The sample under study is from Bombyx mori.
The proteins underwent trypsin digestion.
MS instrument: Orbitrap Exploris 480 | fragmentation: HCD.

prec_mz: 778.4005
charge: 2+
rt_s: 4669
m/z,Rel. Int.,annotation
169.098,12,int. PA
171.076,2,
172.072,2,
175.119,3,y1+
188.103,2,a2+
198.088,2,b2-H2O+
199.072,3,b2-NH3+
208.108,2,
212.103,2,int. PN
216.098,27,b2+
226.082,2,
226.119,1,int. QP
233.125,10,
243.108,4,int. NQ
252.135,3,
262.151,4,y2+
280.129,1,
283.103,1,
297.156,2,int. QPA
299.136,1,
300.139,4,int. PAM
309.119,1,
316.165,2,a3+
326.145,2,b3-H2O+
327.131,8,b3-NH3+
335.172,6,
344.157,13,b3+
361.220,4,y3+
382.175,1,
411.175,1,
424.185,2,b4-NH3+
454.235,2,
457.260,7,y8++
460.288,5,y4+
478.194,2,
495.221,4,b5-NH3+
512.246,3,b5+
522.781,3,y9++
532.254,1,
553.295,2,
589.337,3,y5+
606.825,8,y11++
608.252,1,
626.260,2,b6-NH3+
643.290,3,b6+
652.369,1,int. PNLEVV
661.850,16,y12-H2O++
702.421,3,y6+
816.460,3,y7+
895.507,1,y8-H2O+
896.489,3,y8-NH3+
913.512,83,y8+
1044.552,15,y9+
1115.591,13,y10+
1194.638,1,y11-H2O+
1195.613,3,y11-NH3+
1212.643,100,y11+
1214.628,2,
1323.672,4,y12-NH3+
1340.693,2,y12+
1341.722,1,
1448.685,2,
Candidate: TNQPAMPNLEVVSR (99%)
Modifications: none
Share of listed intensity explained: 89%
Bond coverage: 12 of 13
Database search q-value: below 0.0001
Order taken from the database: T1-N2